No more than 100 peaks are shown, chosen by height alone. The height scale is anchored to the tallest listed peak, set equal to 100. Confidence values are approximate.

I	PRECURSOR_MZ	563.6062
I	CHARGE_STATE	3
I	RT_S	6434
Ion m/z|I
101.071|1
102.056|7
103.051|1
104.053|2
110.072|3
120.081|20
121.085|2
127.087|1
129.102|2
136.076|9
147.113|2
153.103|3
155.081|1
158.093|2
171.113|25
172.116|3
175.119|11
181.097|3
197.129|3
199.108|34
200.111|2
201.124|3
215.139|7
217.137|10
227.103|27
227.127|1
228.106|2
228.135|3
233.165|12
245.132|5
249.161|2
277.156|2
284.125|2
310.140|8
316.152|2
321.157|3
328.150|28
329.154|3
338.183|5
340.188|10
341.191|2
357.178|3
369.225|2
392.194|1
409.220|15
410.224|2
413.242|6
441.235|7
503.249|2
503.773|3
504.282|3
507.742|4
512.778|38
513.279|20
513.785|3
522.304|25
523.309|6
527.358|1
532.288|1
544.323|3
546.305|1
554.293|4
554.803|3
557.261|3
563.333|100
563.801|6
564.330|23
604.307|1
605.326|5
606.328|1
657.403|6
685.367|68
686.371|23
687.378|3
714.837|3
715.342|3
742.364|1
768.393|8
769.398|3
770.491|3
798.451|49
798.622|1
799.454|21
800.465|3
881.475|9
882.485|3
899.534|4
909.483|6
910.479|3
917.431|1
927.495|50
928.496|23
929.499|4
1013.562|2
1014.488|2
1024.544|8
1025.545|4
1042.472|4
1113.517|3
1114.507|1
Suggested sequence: FISDIANDALQH[+57.0215]C[+57.0215]K
Est. probability: 0.40
Fragment matches:
ion	m/z
Imm-Q	101.071
Imm-H	110.072
Imm-F	120.081
Imm-F isotope	121.085
y1-H2O	129.102
y1	147.113
a2	233.165
y9²⁺	557.261
y12²⁺	714.837
y12²⁺ isotope	715.342
y5	742.364
y8	1042.472
y9	1113.517

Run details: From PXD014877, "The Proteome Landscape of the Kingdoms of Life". Experimental condition: organism: Gallus gallus; fraction: high-pH fraction 7. Enzymatic digestion was performed using trypsin. For these measurements the instrument was Q Exactive and fragmentation was done by HCD.